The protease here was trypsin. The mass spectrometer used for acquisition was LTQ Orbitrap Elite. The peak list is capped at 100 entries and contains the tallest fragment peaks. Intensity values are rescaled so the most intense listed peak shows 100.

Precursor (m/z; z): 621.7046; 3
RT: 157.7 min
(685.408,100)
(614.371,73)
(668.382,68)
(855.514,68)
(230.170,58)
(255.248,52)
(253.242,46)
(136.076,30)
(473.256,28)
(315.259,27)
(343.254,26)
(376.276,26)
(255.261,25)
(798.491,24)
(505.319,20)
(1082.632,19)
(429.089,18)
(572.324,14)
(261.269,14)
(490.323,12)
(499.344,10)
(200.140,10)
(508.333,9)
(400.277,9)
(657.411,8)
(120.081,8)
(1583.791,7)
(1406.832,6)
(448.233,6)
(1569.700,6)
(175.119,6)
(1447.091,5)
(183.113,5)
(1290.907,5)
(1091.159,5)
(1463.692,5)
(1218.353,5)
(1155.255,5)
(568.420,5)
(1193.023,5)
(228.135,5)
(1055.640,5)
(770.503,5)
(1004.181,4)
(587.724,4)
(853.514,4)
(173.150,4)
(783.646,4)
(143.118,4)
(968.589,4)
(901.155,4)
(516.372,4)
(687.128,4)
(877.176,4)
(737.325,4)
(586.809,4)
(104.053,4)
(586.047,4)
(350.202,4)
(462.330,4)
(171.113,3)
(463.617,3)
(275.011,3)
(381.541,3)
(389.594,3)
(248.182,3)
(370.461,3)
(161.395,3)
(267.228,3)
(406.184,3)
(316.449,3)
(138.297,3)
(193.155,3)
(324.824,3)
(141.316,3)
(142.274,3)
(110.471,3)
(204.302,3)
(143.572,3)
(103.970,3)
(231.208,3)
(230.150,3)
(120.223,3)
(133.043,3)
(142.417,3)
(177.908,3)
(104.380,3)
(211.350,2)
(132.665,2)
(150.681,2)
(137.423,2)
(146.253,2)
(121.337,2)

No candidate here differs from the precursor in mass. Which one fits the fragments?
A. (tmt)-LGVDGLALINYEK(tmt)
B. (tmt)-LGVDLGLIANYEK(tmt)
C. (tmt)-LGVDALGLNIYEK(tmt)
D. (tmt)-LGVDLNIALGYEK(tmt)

Chosen: C ((tmt)-LGVDALGLNIYEK(tmt)).

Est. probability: 0.99
Annotated peaks: 136.076 (imm. Y), 143.118 (internal LG-CO), 171.113 (internal LG), 200.140 (internal LN-CO), 228.135 (internal LN), 230.170 (intact tag), 315.259 (a1), 343.254 (b1), 376.276 (y1), 400.277 (b2), 499.344 (b3), 505.319 (y2), 614.371 (b4), 657.411 (a5), 668.382 (y3), 685.408 (b5), 798.491 (b6), 855.514 (b7), 968.589 (b8), 1082.632 (b9)